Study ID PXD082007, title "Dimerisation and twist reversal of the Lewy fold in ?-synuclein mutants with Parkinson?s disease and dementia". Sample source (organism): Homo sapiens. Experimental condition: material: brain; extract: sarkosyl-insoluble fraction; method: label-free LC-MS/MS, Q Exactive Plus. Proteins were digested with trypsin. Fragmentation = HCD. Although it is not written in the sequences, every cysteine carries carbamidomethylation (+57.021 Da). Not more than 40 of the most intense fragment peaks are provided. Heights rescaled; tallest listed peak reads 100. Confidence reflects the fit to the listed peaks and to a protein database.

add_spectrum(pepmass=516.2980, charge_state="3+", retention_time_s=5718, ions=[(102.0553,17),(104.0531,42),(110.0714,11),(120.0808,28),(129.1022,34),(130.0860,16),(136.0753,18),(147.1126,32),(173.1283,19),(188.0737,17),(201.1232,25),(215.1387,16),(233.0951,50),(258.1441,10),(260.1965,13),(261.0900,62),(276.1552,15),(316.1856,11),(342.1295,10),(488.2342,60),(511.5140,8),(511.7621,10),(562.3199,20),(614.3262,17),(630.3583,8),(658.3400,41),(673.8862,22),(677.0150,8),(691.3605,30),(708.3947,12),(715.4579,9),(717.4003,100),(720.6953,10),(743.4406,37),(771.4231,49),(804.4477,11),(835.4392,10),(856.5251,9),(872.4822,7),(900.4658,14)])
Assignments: 147.1126 (y1 +K); 260.1965 (y2 +I); 562.3199 (y5 +NTS); 691.3605 (y6 +E); 804.4477 (y7 +L); 673.8862 (y12²⁺); 717.4003 (y13²⁺ +S); 201.1232 (b2 +IS); 743.4406 (b7); 856.5251 (b8 +L); 129.1022 (y1-H2O); 130.0860 (y1-NH3); 708.3947 (y13-H2O²⁺); 173.1283 (a2); 102.0553 (imm E)
First choice: ISLRTTALENTSIK
Confidence: 0.99
Other candidates: -
PTMs: none; Theoretical neutral mass: 1545.8726 Da; Error: -0.3 ppm; Explained intensity: 42%; Cleavages seen: 7 of 13; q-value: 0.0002; Protein match: Microtubule-associated serine/threonine-protein kinase 3 (MAST3, O60307); Protein positions: 1030-1043; Taxon: Homo sapiens; Observed mass: 1545.872 Da